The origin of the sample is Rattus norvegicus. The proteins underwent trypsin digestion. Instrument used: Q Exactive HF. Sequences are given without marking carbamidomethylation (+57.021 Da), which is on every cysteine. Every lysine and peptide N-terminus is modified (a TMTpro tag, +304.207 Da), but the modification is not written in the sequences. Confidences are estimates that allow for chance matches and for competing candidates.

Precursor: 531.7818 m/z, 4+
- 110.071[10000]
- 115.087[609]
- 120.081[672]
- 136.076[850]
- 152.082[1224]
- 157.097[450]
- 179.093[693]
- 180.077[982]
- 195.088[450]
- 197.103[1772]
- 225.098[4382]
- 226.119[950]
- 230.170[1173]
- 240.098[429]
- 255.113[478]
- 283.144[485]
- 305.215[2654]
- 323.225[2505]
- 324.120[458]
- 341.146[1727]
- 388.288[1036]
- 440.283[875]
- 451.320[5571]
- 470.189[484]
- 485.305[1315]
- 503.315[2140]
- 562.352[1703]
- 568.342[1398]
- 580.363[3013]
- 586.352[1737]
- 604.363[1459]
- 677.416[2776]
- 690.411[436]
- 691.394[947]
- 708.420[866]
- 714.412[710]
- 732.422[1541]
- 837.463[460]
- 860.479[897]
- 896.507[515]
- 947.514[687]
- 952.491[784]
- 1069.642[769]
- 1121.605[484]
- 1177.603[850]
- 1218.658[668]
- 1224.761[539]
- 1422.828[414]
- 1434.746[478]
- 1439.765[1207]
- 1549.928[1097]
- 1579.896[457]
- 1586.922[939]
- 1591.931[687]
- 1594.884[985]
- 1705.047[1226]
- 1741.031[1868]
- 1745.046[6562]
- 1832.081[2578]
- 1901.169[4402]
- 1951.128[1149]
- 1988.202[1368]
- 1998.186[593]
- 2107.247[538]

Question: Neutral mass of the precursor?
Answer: In daltons, 2123.098, from (m/z − 1.00728) × 4.

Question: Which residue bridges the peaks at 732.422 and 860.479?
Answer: The gap equals 128.057 and corresponds to glutamine (Q), which has a residue mass of 128.059.

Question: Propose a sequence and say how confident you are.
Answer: PTTQQSPQDEQEK
Posterior probability: 99%
Next best: none

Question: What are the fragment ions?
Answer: 305.215 tag ion, 341.146 int(PQD), 451.320 y1, 470.189 int(PQDE), 485.305 b2-H2O, 503.315 b2, 562.352 y2-H2O, 580.363 y2, 586.352 b3-H2O, 604.363 b3, 690.411 y3-H2O, 691.394 y3-NH3, 708.420 y3, 714.412 b4-H2O, 732.422 b4, 837.463 y4, 860.479 b5, 947.514 b6, 952.491 y5, 1177.603 y7

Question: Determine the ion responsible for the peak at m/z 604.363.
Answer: That's b3 at m/z 604.363, in other words the first 3 residues (PTT), charge 1+.

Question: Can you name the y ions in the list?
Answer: y1, y2, y3, y4, y5 and y7.